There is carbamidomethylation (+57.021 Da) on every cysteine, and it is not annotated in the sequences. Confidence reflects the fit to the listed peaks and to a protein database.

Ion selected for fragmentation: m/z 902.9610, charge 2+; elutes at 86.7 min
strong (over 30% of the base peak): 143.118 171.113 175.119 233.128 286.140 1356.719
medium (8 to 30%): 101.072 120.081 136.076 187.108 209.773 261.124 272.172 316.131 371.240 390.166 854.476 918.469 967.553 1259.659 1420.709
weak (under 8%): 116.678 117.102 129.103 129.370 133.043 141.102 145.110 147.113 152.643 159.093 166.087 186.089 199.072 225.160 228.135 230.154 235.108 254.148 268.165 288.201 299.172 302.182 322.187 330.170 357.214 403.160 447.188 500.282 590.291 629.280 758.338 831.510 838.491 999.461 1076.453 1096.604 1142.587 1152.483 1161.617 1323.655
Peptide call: GIDVPYEIGTM(ox)IEVPR [high, 99%]
Formula: C80H129N19O26S
Calculated mass: 1803.9077 Da
Mass error: -0.1 ppm
Intensity explained: 66%
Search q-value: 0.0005
Protein: pyruvate, phosphate dikinase (PTTT1_LOCUS15500, A0A8J9X186)
Organism: Phaeodactylum tricornutum
Precursor neutral mass: 1803.907 Da
Peak identities:
286.140: b3
1356.719: y12-CH4SO
143.118: a2
171.113: b2
233.128: PY-CO internal
175.119: y1
854.476: y8-CH4SO
261.124: PY internal
1420.709: y12
272.172: y2
390.166: PYE internal
918.469: y8
136.076: imm Y
967.553: y9-CH4SO
371.240: y3
1259.659: y11-CH4SO
500.282: y4
1096.604: y10-CH4SO
1142.587: y10-H2O
1323.655: y11

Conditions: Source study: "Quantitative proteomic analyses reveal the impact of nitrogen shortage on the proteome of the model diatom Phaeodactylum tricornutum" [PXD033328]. The biological source of the sample is Phaeodactylum tricornutum. Recorded for this sample: strain: Pt1 CCMP2561; material: cells; time: 7 days. Enzyme used for proteolysis: trypsin. Instrument and fragmentation method: Q Exactive HF, HCD.